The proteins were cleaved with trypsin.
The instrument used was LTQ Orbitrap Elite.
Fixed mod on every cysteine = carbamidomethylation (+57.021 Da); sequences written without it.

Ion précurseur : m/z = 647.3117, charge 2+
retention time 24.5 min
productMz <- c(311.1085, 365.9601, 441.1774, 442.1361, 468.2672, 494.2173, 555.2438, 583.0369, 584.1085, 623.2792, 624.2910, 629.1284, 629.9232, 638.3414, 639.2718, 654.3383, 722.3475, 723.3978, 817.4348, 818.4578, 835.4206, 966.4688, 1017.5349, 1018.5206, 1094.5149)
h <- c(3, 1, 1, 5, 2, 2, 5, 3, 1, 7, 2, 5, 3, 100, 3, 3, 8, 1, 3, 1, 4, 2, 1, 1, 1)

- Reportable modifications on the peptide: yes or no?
  The answer is no.

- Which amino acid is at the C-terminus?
  It is lysine (K).

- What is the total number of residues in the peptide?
  11 residues in total.

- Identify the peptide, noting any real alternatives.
  1. QAQMLVESMEK - secure, 99%

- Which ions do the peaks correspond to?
  494.22 y4; 623.28 y5; 722.35 y6; 835.42 y7; 966.47 y8; 1094.51 y9; 817.43 y7-H2O; 441.18 b4-H2O; 555.24 b5-NH3; 654.34 b6-NH3; 624.29 y5 13C

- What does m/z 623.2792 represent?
  The m/z 623.2792 peak is y5, meaning the last 5 residues (ESMEK), charge 1+.

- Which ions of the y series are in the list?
  y4, y5, y6, y7, y8 and y9.

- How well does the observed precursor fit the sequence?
  Calculation gives m/z 647.3125, hence an error of -1.2 ppm.

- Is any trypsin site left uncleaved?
  No missed cleavages.